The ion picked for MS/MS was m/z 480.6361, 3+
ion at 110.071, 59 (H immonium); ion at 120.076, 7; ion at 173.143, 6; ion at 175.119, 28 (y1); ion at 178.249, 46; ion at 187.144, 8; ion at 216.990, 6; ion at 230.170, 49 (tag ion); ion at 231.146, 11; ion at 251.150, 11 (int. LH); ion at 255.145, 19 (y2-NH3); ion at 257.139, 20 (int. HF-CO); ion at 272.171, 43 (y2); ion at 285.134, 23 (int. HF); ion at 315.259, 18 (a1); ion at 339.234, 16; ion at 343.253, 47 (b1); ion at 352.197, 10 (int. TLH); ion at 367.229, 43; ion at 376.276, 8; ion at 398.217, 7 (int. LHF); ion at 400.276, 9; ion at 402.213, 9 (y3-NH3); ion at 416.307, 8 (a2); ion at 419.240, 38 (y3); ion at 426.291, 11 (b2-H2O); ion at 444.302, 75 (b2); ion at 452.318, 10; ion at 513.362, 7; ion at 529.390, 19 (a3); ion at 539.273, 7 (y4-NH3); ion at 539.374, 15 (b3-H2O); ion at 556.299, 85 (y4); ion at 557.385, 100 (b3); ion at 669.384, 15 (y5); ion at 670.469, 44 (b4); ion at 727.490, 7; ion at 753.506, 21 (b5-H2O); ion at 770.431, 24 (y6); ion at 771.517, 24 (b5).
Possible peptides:
1. (+229.16)-LTLLTLHFPR 0.99
PTMs: a TMT 6/10/11-plex tag on the N-terminus
Matched intensity: 82%
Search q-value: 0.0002
Protein match: DNA repair endonuclease XPF (ERCC4, Q92889)
Protein's organism: Homo sapiens
Order not shown by the fragments: none

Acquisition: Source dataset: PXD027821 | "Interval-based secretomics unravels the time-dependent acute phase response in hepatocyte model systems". Species of origin: Homo sapiens. Sample details: material: secretome (cell culture supernatant). The protein sample was treated with trypsin for digestion. These spectra were measured on Q Exactive.